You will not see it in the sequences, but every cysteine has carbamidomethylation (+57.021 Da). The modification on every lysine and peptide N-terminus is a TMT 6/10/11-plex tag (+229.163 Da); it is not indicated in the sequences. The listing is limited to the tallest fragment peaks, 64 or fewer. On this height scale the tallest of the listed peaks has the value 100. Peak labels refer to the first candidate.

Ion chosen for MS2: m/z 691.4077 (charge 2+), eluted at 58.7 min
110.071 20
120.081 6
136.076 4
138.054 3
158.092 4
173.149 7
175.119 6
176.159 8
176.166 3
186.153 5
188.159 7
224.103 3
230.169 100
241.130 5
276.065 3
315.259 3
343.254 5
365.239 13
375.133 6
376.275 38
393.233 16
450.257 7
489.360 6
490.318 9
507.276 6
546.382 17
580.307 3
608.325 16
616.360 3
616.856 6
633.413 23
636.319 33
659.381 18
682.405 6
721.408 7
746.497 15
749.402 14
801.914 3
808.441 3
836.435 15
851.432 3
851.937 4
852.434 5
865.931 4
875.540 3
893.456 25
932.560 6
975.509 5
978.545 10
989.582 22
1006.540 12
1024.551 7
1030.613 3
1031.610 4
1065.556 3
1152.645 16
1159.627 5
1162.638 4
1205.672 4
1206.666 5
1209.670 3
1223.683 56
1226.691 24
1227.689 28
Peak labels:
376.275 → y1 +K
489.360 → y2 +I
546.382 → y3 +G
633.413 → y4 +S
746.497 → y5 +L
875.540 → y6 +E
932.560 → y7 +G
989.582 → y8 +G
393.233 → b1 +Y
450.257 → b2 +G
507.276 → b3 +G
636.319 → b4 +E
749.402 → b5 +L
836.435 → b6 +S
893.456 → b7 +G
1006.540 → b8 +I
365.239 → a1
608.325 → a4
721.408 → a5
808.441 → a6
978.545 → a8
682.405 → precursor-18^2
136.076 → immonium Y
230.169 → intact tag
Assignment: YGGELSGIK, 99%
Molecular formula: C57[13C]8H106N12[15N]2O18
Monoisotopic mass: 1380.8019 Da
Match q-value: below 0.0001
Protein: Something about silencing protein 10 (Sas10, Q9I7W5)
Protein's organism: Drosophila melanogaster

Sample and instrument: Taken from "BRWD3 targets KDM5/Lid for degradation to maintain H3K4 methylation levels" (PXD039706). The sample under study is from Drosophila melanogaster. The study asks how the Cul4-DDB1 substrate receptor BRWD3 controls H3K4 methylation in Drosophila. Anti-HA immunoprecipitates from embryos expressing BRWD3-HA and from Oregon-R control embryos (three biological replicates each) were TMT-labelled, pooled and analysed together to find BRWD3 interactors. Conditions of this sample: material: embryos; time: 18-24 h after egg laying; extract: anti-HA immunoprecipitation; mixed conditions: BRWD3-HA IP and Oregon-R control IP, 3 replicates each. Protease for the digest: trypsin. MS2 spectra: HCD, acquired on Orbitrap Fusion.